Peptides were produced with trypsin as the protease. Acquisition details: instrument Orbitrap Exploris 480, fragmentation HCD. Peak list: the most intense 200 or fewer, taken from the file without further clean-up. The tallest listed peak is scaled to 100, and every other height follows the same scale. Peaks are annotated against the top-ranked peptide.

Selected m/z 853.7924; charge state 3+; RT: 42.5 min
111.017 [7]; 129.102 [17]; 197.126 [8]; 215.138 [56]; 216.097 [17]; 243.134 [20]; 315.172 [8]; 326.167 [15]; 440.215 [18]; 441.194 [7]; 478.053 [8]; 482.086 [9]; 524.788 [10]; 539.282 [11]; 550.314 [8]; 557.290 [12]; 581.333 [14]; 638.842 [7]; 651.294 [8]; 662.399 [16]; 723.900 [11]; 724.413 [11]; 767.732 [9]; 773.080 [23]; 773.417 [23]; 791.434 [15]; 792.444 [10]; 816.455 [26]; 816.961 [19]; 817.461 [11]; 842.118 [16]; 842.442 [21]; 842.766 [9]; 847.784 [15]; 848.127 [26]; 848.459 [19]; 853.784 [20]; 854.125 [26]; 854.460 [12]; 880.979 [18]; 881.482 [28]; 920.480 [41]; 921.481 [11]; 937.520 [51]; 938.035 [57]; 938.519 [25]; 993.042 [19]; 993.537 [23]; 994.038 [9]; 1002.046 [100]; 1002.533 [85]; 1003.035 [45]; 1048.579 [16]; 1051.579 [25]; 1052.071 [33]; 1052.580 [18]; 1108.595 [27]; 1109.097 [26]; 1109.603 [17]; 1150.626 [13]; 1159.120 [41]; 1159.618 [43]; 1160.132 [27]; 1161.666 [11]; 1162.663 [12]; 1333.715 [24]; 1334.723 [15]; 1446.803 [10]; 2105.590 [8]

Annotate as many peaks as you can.
662.399: y_5, 791.434: y_6, 920.480: y_7, 1048.579: y_8, 524.788: y_8++, 1161.666: y_9, 581.333: y_9++, 638.842: y_10++, 1333.715: y_11, 1446.803: y_12, 723.900: y_12++, 816.455: y_14++, 880.979: y_15++, 937.520: y_16++, 1002.046: y_17++, 1051.579: y_18++, 1108.595: y_19++, 1159.120: y_20++, 773.080: y_20+++, 243.134: b_2, 557.290: b_5, 993.042: y_17-H2O++, 1150.626: y_20-NH3++, 326.167: b_3-H2O, 440.215: b_4-H2O, 441.194: b_4-NH3, 539.282: b_5-H2O, 215.138: a_2, 847.784: precursor-H2O+++, 848.127: precursor-NH3+++, 216.097: internal TN, 773.417: y_20+++ isotope, 792.444: y_6 isotope, 816.961: y_14++ isotope, 817.461: y_14++ 2nd isotope, 848.459: precursor-NH3+++ isotope, 881.482: y_15++ isotope, 921.481: y_7 isotope, 993.537: y_17-H2O++ isotope, 994.038: y_17-H2O++ 2nd isotope, 1109.097: y_19++ isotope, 1109.603: y_19++ 2nd isotope, 1159.618: y_20++ isotope, 1162.663: y_9 isotope, 1334.723: y_11 isotope

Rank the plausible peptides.
ELTNVELEGKLGDLKEELFNLR (prob. 99%)